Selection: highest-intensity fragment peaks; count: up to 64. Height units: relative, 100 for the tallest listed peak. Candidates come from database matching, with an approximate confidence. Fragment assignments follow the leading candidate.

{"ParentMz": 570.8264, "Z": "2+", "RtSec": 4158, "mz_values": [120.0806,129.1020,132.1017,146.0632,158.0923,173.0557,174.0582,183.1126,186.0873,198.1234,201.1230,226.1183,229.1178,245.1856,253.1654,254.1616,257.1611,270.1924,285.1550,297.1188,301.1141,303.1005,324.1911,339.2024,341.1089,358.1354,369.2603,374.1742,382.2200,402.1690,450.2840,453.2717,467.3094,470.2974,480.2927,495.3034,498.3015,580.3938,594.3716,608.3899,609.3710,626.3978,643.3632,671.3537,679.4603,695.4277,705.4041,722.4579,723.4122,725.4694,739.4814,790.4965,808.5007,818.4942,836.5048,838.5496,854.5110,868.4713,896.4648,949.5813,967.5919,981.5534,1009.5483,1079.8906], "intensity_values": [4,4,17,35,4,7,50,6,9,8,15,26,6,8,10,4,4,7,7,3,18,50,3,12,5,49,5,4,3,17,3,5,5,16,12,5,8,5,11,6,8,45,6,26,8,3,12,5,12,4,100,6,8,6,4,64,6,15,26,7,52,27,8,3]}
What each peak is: 132.1017 (y1) | 146.0632 (a1) | 174.0582 (b1) | 198.1234 (int PQ-CO) | 201.1230 (int EV-CO) | 226.1183 (int PQ) | 229.1178 (int EV) | 245.1856 (y2) | 254.1616 (int RP) | 270.1924 (int LR) | 303.1005 (b2) | 339.2024 (int PQL) | 369.2603 (int VLR) | 374.1742 (a3) | 382.2200 (int RPQ) | 402.1690 (b3) | 453.2717 (y4-NH3) | 470.2974 (y4) | 495.3034 (int LRPQ) | 498.3015 (int EVLR) | 609.3710 (y5-NH3) | 626.3978 (y5) | 643.3632 (a5) | 671.3537 (b5) | 722.4579 (y6-NH3) | 739.4814 (y6) | 838.5496 (y7) | 868.4713 (a7) | 896.4648 (b7) | 949.5813 (y8-H2O) | 967.5919 (y8) | 981.5534 (a8) | 1009.5483 (b8)
Sequences that fit:
  [+42.0106]-MEVLRPQLI (99%)
Modifications: acetylation on the N-terminus
Chemical formula: C51H89N13O14S
Calculated monoisotopic mass: 1139.6373 Da
Mass error: +0.9 ppm
From protein: Activating signal cointegrator 1 complex subunit 1 (ASCC1, Q8N9N2)
Position in protein: 1-9
Organism: Homo sapiens
Observed mass: 1139.638 Da
Residues the ladder does not order: P6-Q7

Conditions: Species: Homo sapiens. The technique used to fragment the peptides was HCD.